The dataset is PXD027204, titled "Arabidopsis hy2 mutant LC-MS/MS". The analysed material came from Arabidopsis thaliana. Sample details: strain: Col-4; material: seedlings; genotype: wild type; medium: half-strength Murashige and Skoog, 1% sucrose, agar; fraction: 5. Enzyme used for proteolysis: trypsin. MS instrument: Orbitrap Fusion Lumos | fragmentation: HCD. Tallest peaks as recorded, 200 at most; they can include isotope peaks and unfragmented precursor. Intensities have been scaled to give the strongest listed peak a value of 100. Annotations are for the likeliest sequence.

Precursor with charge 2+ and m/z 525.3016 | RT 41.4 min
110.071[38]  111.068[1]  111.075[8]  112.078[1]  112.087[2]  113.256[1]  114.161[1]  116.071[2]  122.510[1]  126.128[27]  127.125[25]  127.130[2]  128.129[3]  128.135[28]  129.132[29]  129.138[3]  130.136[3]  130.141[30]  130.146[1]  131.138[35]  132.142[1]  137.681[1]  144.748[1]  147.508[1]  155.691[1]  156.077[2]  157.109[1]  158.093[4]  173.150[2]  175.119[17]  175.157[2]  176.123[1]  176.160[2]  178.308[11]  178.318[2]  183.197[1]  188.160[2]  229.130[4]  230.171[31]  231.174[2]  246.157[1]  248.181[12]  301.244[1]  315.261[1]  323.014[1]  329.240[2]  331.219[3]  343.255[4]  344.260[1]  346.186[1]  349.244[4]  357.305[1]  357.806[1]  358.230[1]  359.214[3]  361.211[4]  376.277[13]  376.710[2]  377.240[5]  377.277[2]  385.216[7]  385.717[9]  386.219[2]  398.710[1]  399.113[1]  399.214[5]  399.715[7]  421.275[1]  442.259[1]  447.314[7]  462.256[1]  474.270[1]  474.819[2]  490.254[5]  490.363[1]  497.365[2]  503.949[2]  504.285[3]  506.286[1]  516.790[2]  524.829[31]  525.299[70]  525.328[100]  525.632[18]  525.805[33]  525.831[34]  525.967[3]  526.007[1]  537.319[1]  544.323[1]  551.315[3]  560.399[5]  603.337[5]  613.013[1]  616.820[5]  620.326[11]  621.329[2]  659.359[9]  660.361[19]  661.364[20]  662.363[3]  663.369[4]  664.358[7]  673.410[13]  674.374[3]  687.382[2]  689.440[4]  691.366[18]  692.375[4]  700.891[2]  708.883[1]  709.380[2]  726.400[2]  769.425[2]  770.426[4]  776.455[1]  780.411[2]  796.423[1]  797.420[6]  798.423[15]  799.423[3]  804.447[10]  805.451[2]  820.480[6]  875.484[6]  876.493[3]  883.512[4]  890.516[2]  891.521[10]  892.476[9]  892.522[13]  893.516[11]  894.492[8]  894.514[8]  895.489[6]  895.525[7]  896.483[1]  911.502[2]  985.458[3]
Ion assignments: 525.30 (p 2+), 131.14 (tag reporter), 525.81 (p 2+ 13C), 230.17 (tag ion), 130.14 (tag reporter), 129.13 (tag reporter), 128.14 (tag reporter), 126.13 (tag reporter), 127.13 (tag reporter), 691.37 (b4), 175.12 (y1), 620.33 (b3), 804.45 (b5), 875.48 (b6), 158.09 (y1-NH3), 692.38 (b4 13C), 229.13 (y2-NH3), 663.37 (a4), 359.21 (b1), 128.13 (tag reporter), 876.49 (b6 13C), 130.14 (tag reporter), 129.14 (tag reporter), 331.22 (a1), 231.17 (tag ion 13C), 805.45 (b5 13C), 127.13 (tag reporter), 621.33 (b3 13C), 516.79 (p-NH3 2+), 112.09 (imm(R-NH3)), 776.46 (a5), 506.29 (b2), 176.12 (y1 13C), 544.32 (y5), 246.16 (y2), 132.14 (tag reporter 13C), 157.11 (y1-H2O), 130.15 (tag reporter)
Proposed peptide: (+229.16)-EFNALAR
Conf.: strong, 95%
PTMs: a TMT 6/10/11-plex tag on the N-terminus
Theoretical neutral mass: 1048.5868 Da
Error: +1.7 ppm
Explained intensity: 41%